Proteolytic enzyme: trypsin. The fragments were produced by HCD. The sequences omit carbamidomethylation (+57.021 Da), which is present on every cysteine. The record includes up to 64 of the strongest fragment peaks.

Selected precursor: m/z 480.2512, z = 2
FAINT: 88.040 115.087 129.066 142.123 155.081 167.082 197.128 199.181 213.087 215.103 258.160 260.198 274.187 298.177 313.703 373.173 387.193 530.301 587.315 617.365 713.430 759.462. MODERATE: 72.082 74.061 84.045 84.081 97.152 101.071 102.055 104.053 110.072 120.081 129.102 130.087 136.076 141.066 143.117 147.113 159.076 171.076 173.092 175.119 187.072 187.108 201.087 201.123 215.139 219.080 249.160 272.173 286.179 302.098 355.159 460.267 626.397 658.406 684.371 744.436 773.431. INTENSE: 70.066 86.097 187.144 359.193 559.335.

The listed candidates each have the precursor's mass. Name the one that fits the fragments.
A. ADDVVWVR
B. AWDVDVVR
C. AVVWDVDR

A, sequence ADDVVWVR. Count the b and y ions that match: 8 for A, 2 for B and 1 for C.

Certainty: 99%
Fragment matches:
72.082,imm(V)
88.040,imm(D)
159.076,a2
175.119,y1
187.072,b2
274.187,y2
302.098,b3
460.267,y3
559.335,y4
658.406,y5
773.431,y6